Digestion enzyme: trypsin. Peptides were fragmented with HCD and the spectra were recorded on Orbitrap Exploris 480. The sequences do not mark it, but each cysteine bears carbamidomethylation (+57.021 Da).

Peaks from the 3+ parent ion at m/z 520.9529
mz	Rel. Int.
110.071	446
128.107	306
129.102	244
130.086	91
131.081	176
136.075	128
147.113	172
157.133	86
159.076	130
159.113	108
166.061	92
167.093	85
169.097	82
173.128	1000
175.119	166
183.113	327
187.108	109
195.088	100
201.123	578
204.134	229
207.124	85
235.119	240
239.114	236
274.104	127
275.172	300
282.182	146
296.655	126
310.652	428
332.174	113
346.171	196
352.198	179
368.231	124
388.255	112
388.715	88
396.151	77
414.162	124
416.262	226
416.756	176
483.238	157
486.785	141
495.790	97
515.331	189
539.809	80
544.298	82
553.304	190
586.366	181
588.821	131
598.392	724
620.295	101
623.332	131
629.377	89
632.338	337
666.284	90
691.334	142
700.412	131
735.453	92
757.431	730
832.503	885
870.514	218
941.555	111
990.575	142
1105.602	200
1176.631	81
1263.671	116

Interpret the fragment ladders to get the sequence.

In neutral form, the 3+ precursor at m/z 520.9529 has a mass of 1559.837 Da.

y series, C-terminal end first, starting from the mass of water plus a proton (19.018):
y1 175.119: +156.101 = R
y3 416.262: +241.143 = possibly L/I + Q
y4 515.331: +99.069 = V
y5 586.366: +71.035 = A
y6 700.412: +114.046 = N
y7 757.431: +57.019 = G
y8 870.514: +113.083 = L/I
y9 941.555: +71.041 = A
Last y ion to MH+: 619.29 = residues not identified by this step

b ladder (N-terminus first), start = proton (1.007):
b2 239.114: +238.107 = possibly H + T
b3 352.198: +113.084 = L/I
b4 483.238: +131.040 = M
b5 620.295: +137.057 = H
b6 691.334: +71.039 = A

Reading, N- to C-terminus: <238.107>LMHALGNAV<241.143>R (unresolved stretches are given as masses). L stands for leucine or isoleucine, which have the same mass.

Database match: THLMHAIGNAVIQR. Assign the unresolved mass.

TH weighs 238.107, for the gap of 238.107.
IQ weighs 241.143, for the gap of 241.143.
The whole peptide comes to 1559.835 Da, against 1559.837 measured.

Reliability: 0.99
Annotation: 175.119 y1 +R, 416.262 y3 +IQ, 515.331 y4 +V, 586.366 y5 +A, 700.412 y6 +N, 757.431 y7 +G, 870.514 y8 +I, 941.555 y9 +A, 539.809 y10++ +H, 239.114 b2 +TH, 352.198 b3 +L, 483.238 b4 +M, 620.295 b5 +H, 310.652 b5++, 691.334 b6 +A, 346.171 b6++, 110.071 imm H